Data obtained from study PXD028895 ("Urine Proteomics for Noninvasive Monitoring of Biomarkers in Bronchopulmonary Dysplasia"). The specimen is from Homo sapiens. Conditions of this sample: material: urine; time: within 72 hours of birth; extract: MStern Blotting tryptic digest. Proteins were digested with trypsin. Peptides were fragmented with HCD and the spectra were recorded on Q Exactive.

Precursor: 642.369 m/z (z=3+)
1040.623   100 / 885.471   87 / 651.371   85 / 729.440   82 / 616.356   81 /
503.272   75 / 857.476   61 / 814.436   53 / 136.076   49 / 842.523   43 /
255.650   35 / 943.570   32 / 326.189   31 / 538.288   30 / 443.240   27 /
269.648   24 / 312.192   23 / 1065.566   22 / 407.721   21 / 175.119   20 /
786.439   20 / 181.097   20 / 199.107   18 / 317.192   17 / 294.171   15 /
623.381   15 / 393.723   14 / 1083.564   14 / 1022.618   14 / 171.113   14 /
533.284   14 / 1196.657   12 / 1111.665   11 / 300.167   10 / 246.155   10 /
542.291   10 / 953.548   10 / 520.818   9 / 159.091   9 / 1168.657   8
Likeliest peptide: RHPFLYAPTILLWAAR (near certain, 99%)
Matched intensity: 94% | Source protein: Alpha-fetoprotein (AFP, P02771) | Organism: Homo sapiens | Neutral mass: 1924.085 Da | Stretches of unproven order: R1-F4
Identified fragments: 175.12 [y1]; 246.16 [y2]; 317.19 [y3]; 503.27 [y4]; 616.36 [y5]; 729.44 [y6]; 842.52 [y7]; 943.57 [y8]; 1040.62 [y9]; 520.82 [y9^2+]; 1111.67 [y10]; 538.29 [b4]; 269.65 [b4^2+]; 651.37 [b5]; 326.19 [b5^2+]; 814.44 [b6]; 407.72 [b6^2+]; 885.47 [b7]; 443.24 [b7^2+]; 1083.56 [b9]; 542.29 [b9^2+]; 1196.66 [b10]; 300.17 [y3-NH3]; 1022.62 [y9-H2O]; 1065.57 [b9-H2O]; 533.28 [b9-H2O^2+]; 623.38 [a5]; 786.44 [a6]; 857.48 [a7]; 1168.66 [a10]; 171.11 [internal PT-CO]; 181.10 [internal PT-H2O]; 199.11 [internal PT]; 312.19 [internal PTI]; 136.08 [Y immonium]; 159.09 [W immonium]